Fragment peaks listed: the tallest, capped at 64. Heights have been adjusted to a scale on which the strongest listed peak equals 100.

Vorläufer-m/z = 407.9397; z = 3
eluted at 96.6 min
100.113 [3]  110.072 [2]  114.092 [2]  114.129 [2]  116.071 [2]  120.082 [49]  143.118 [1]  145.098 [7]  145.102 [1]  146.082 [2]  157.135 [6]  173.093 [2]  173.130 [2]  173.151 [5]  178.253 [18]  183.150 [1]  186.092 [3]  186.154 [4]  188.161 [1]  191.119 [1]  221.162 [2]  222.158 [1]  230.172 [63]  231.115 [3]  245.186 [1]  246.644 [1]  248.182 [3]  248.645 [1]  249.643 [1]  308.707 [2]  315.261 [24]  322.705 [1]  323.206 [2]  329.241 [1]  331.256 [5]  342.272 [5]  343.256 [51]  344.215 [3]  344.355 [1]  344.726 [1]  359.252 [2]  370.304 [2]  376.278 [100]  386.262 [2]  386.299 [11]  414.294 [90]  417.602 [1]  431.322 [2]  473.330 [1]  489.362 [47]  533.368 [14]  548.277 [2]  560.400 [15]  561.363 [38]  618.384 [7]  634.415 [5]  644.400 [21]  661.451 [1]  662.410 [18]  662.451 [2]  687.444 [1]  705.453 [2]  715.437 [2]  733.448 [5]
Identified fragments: y1 376.278; y2 489.362; y2^2+ 245.186; y3 560.400; y4 661.451; b1 343.256; b2 414.294; b3 561.363; b4 662.410; b5 733.448; y1-NH3 359.252; b4-H2O 644.400; b5-H2O 715.437; a1 315.261; a2 386.299; a3 533.368; a4 634.415; a5 705.453; internal TA-CO 145.098; internal TA 173.093; imm(F) 120.082; cleaved tag 230.172
Proposed sequence: [+229.1629]-IAFTALK[+229.1629], probability 70%; alternatively [+229.1629]-LAFTALK[+229.1629], probability 25%
Observed mass: 1220.797 Da

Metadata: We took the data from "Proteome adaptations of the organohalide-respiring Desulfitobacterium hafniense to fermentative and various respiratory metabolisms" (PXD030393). Taxon: Desulfitobacterium hafniense DCB-2. Conditions of this sample: strain: DCB-2; material: cells; extract: OFF-Gel peptide fraction; fraction: 12. Enzymatic digestion was performed using trypsin. MS instrument: Orbitrap Fusion Lumos | fragmentation: HCD.